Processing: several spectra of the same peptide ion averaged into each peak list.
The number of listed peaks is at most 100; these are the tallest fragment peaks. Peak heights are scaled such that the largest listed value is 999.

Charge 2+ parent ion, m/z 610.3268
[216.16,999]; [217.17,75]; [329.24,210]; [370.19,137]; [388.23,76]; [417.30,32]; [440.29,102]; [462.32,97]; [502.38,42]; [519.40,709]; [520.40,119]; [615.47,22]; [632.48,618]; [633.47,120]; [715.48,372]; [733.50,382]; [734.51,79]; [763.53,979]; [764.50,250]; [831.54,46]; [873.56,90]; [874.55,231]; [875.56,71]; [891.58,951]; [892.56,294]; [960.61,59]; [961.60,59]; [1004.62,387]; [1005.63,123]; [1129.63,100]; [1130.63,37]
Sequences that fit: {"TNIQMIGSLSR": "99%"}
Explained intensity: 82%
Residues whose order the peaks leave open: T1-N2, S8-R11
Annotation: 216.16 = b2, 329.24 = b3, 440.29 = b4-17, 462.32 = y4, 502.38 = y5-17, 519.40 = y5, 520.40 = y5 iso1, 615.47 = y6-17, 632.48 = y6, 633.47 = y6 iso1, 763.53 = y7, 764.50 = y7 iso1, 873.56 = y8-18, 874.55 = y8-17, 875.56 = y8-17 iso1, 891.58 = y8, 892.56 = y8 iso1, 1004.62 = y9, 1005.63 = y9 iso1

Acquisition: The biological material was derived from Zea mays. Fragmentation mode: HCD. Fragment tolerance: 0.5 m/z.